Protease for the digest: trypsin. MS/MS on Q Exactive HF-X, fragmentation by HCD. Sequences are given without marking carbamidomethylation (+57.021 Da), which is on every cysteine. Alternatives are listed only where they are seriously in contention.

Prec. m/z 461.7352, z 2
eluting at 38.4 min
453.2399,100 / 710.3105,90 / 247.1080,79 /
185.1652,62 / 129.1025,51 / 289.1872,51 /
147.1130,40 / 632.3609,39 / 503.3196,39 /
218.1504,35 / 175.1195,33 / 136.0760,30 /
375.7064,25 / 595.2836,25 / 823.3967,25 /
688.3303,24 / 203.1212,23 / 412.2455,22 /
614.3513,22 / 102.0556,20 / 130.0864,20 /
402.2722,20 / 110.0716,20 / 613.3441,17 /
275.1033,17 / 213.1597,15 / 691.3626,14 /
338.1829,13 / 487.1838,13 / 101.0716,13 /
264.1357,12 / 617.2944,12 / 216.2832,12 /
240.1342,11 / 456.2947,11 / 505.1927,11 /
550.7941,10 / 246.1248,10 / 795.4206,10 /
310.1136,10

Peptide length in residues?
The peptide is 7 residues long.

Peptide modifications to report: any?
Negative.

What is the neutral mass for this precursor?
The m/z less the proton mass (1.00728), all multiplied by 2, is 921.456 Da.

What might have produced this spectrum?
VLDQYER (firm)

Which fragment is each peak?
710.3105 -> y5, 185.1652 -> a2, 175.1195 -> y1, 136.0760 -> immonium Y, 595.2836 -> y4, 823.3967 -> y6, 102.0556 -> immonium E, 213.1597 -> b2, 101.0716 -> immonium Q

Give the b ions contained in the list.
b2.

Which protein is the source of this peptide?
Ubiquitin-like modifier-activating enzyme ATG7 (Atg7, Q9D906), residues 648 to 654.

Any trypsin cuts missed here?
None were missed.

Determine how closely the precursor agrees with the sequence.
The m/z should be 461.7351 in theory, so the error is +0.3 ppm.